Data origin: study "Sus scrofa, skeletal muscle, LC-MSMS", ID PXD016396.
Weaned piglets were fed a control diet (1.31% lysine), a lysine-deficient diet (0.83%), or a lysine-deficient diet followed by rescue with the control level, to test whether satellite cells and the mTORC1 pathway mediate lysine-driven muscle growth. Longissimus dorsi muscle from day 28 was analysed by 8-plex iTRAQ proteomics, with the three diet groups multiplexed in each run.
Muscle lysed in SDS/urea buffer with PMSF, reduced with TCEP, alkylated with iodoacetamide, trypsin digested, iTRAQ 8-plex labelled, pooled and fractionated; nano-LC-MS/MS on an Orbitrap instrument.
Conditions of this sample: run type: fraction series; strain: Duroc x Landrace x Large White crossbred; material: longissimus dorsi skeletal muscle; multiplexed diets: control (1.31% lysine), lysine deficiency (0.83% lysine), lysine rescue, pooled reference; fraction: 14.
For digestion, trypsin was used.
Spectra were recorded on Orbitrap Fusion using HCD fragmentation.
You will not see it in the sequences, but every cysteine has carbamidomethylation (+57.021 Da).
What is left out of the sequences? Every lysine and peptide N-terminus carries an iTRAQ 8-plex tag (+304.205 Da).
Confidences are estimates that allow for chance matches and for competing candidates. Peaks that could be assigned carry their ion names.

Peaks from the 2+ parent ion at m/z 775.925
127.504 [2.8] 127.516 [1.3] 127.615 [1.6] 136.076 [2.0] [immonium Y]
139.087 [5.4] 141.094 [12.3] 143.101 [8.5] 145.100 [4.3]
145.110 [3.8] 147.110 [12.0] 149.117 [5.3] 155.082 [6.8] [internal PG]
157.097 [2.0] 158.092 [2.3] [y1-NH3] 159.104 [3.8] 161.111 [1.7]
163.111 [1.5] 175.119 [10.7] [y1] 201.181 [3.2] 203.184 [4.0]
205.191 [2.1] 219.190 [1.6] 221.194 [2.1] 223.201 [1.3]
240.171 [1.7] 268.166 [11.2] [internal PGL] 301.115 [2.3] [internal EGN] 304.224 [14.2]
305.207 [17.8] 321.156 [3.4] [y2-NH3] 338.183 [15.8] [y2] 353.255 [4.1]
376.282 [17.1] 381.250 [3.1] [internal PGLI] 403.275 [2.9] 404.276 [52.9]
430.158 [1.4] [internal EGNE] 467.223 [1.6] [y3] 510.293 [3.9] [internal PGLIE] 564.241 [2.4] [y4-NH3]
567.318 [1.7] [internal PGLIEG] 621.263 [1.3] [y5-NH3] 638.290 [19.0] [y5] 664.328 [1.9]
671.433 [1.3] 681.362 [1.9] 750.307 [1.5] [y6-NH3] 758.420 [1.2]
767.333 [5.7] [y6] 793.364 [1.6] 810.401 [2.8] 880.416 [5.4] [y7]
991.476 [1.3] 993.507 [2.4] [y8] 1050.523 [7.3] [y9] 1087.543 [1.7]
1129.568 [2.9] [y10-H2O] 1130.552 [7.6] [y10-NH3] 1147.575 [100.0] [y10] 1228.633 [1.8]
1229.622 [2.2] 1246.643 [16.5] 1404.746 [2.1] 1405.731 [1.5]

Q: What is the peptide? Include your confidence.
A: VPGLIEGNEYR [near certain, 99%]